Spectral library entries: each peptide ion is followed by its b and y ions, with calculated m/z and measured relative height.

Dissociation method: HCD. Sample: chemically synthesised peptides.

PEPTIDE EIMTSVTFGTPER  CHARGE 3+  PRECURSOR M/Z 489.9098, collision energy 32
175.119 [94] <y(1)>
243.134 [100] <b(2)>
304.162 [13] <y(2)>
374.174 [20] <b(3)>
401.214 [57] <y(3)>
475.222 [14] <b(4)>
502.262 [21] <y(4)>
559.283 [93] <y(5)>
613.298 [7] <y(11)²⁺>
706.352 [42] <y(6)>
807.400 [27] <y(7)>
993.500 [6] <y(9)>

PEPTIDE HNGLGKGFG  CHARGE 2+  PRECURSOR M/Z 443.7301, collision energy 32
223.108 [46] <y(2)>
252.109 [100] <b(2)>
408.224 [28] <y(4)>
422.215 [36] <b(4)>
465.246 [39] <y(5)>
479.236 [28] <b(5)>
607.331 [15] <b(6)>
635.351 [33] <y(7)>
664.353 [22] <b(7)>
749.394 [30] <y(8)>

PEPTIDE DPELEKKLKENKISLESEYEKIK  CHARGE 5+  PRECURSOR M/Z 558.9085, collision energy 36
147.113 [75] <y(1)>
194.650 [7] <y(3)²⁺>
213.087 [45] <b(2)>
259.171 [3] <y(4)²⁺>
260.197 [50] <y(2)>
340.703 [50] <y(5)²⁺>
342.130 [58] <b(3)>
388.292 [57] <y(3)>
405.224 [5] <y(6)²⁺>
448.740 [35] <y(7)²⁺>
455.214 [11] <b(4)>
517.334 [86] <y(4)>
522.635 [12] <b(13)³⁺>
527.622 [3] <y(13)³⁺>
541.316 [8] <b(9)²⁺>
569.803 [19] <y(9)²⁺>
584.256 [13] <b(5)>
589.340 [5] <b(15)³⁺>
605.838 [8] <b(10)²⁺>
613.319 [100] <y(10)²⁺>
632.354 [8] <b(16)³⁺>
651.030 [9] <y(16)³⁺>
661.365 [17] <b(17)³⁺>
662.859 [5] <b(11)²⁺>
680.398 [100] <y(5)>
693.728 [8] <y(17)³⁺>
704.379 [7] <b(18)³⁺>
726.906 [17] <b(12)²⁺>
736.426 [5] <y(18)³⁺>
779.441 [5] <y(19)³⁺>
783.448 [6] <b(13)²⁺>
809.440 [20] <y(6)>
855.451 [6] <y(14)²⁺>
896.472 [47] <y(7)>
991.544 [4] <b(17)²⁺>
1025.515 [24] <y(8)>
1225.631 [5] <y(10)>

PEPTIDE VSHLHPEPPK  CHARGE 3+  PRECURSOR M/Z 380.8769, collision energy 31
147.113 [34] <y(1)>
187.108 [11] <b(2)>
244.166 [32] <y(2)>
284.160 [31] <y(5)²⁺>
324.167 [30] <b(3)>
341.218 [100] <y(3)>
400.706 [12] <b(7)²⁺>
449.233 [20] <b(8)²⁺>
477.761 [14] <y(8)²⁺>
521.277 [22] <y(9)²⁺>
567.314 [23] <y(5)>
574.310 [14] <b(5)>
704.373 [8] <y(6)>

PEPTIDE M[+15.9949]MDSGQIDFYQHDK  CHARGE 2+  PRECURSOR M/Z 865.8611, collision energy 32
147.113 [17] <y(1)>
262.140 [36] <y(2)>
279.083 [60] <b(2)>
394.110 [63] <b(3)>
399.199 [91] <y(3)>
481.142 [20] <b(4)>
527.257 [34] <y(4)>
533.254 [11] <y(8)²⁺>
538.164 [11] <b(5)>
666.222 [17] <b(6)>
669.310 [13] <y(11)²⁺>
690.321 [54] <y(5)>
779.306 [7] <b(7)>
792.343 [10] <y(13)²⁺>
837.389 [63] <y(6)>
952.416 [100] <y(7)>
1065.500 [60] <y(8)>
1193.559 [14] <y(9)>
1250.580 [52] <y(10)>
1337.612 [55] <y(11)>
1452.639 [44] <y(12)>
1583.679 [9] <y(13)>

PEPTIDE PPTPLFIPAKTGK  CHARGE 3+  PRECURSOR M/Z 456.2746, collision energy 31
147.113 [4] <y(1)>
195.113 [1] <b(2)>
204.134 [2] <y(2)>
296.160 [15] <b(3)>
301.187 [36] <y(6)²⁺>
305.182 [14] <y(3)>
357.729 [1] <y(7)²⁺>
393.213 [1] <b(4)>
433.277 [10] <y(4)>
504.314 [14] <y(5)>
506.297 [46] <b(5)>
536.332 [2] <y(10)²⁺>
601.367 [100] <y(6)>
653.366 [67] <b(6)>
714.451 [4] <y(7)>
766.450 [6] <b(7)>
861.519 [2] <y(8)>
1071.656 [1] <y(10)>

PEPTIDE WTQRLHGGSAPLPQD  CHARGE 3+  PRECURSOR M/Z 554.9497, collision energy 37
134.045 [55] <y(1)>
262.103 [23] <y(2)>
359.156 [79] <y(3)>
468.744 [25] <b(8)²⁺>
512.260 [43] <b(9)²⁺>
547.778 [100] <b(10)²⁺>
596.305 [20] <b(11)²⁺>
652.847 [15] <b(12)²⁺>
1094.549 [22] <b(10)>

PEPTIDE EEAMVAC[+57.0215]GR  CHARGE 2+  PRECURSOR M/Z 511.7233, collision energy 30
175.119 [9] <y(1)>
232.140 [5] <y(2)>
259.092 [16] <b(2)>
281.642 [3] <y(5)²⁺>
330.130 [16] <b(3)>
347.162 [4] <y(6)²⁺>
392.171 [17] <y(3)>
461.170 [3] <b(4)>
463.208 [100] <y(4)>
562.277 [84] <y(5)>
693.317 [34] <y(6)>
764.354 [51] <y(7)>

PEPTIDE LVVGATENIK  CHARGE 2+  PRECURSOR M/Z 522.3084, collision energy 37
147.113 [40] <y(1)>
213.160 [100] <b(2)>
260.197 [7] <y(2)>
312.228 [3] <b(3)>
374.240 [24] <y(3)>
503.282 [13] <y(4)>
604.330 [21] <y(5)>
675.367 [18] <y(6)>
732.389 [80] <y(7)>
831.457 [74] <y(8)>
930.525 [7] <y(9)>

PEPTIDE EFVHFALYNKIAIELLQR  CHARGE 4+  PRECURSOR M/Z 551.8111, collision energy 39
175.119 [49] <y(1)>
208.634 [8] <y(3)²⁺>
277.118 [5] <b(2)>
303.178 [60] <y(2)>
416.262 [100] <y(3)>
513.246 [7] <b(4)>
529.346 [73] <y(4)>
658.388 [53] <y(5)>
660.314 [4] <b(5)>
677.375 [2] <b(17)³⁺>
717.382 [3] <b(12)²⁺>
731.351 [12] <b(6)>
771.472 [16] <y(6)>
842.509 [48] <y(7)>
844.435 [8] <b(7)>
955.594 [20] <y(8)>
1007.499 [3] <b(8)>
1083.688 [3] <y(9)>
1121.542 [12] <b(9)>
1197.731 [3] <y(10)>

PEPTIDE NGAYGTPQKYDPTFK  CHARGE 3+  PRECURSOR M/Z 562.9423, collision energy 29
147.113 [18] <y(1)>
172.072 [45] <b(2)>
243.109 [36] <b(3)>
294.181 [22] <y(2)>
395.229 [4] <y(3)>
449.737 [2] <y(7)²⁺>
492.282 [100] <y(4)>
513.766 [1] <y(8)²⁺>
562.293 [73] <y(9)²⁺>
607.309 [9] <y(5)>
612.817 [12] <y(10)²⁺>
641.327 [32] <y(11)²⁺>
722.859 [72] <y(12)²⁺>
758.378 [13] <y(13)²⁺>
770.372 [24] <y(6)>
786.888 [27] <y(14)²⁺>
898.467 [16] <y(7)>
1026.526 [3] <y(8)>
1123.578 [20] <y(9)>
1281.647 [2] <y(11)>

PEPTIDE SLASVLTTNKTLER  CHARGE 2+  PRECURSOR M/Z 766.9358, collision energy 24
175.119 [20] <y(1)>
201.123 [29] <b(2)>
272.160 [21] <b(3)>
304.162 [6] <y(2)>
359.193 [24] <b(4)>
417.246 [9] <y(3)>
458.261 [21] <b(5)>
481.767 [5] <y(8)²⁺>
518.293 [17] <y(4)>
538.309 [27] <y(9)²⁺>
571.345 [12] <b(6)>
587.843 [23] <y(10)²⁺>
631.359 [54] <y(11)²⁺>
646.388 [9] <y(5)>
666.878 [90] <y(12)²⁺>
672.393 [6] <b(7)>
723.420 [8] <y(13)²⁺>
760.431 [21] <y(6)>
773.440 [2] <b(8)>
861.479 [40] <y(7)>
962.527 [91] <y(8)>
1015.578 [2] <b(10)>
1075.611 [100] <y(9)>
1116.626 [4] <b(11)>
1174.679 [20] <y(10)>
1229.710 [4] <b(12)>
1261.711 [20] <y(11)>
1332.748 [11] <y(12)>
1358.753 [11] <b(13)>